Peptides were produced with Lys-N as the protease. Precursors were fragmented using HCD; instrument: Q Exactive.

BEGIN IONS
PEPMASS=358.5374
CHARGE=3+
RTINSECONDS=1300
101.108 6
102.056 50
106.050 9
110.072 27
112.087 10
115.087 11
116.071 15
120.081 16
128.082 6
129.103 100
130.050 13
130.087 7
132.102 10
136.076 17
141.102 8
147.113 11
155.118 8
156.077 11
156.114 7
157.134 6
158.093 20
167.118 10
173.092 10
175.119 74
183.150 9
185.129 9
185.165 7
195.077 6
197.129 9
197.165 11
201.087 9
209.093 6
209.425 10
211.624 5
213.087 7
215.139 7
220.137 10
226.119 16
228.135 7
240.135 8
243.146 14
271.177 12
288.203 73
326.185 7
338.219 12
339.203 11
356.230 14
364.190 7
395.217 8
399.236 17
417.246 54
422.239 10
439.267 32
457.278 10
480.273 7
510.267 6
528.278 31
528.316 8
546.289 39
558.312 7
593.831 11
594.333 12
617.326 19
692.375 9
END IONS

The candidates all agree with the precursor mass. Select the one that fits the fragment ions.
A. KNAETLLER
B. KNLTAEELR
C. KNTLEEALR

B
Matches (b and y ions) = 3 for A, 9 for B and 5 for C.

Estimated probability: 0.99
Interpreted peaks:
* 175.119 = y1
* 288.203 = y2
* 417.246 = y3
* 546.289 = y4
* 617.326 = y5
* 243.146 = b2
* 356.230 = b3
* 457.278 = b4
* 528.316 = b5
* 158.093 = y1-17
* 271.177 = y2-17
* 399.236 = y3-18
* 528.278 = y4-18
* 226.119 = b2-17
* 338.219 = b3-18
* 339.203 = b3-17
* 439.267 = b4-18
* 220.137 = b4-18(2+)
* 101.108 = a1
* 173.092 = int TA
* 197.129 = int LT-18
* 201.087 = int AE
* 215.139 = int LT
* 228.135 = int NL
* 102.056 = E immonium
* 112.087 = R-17 immonium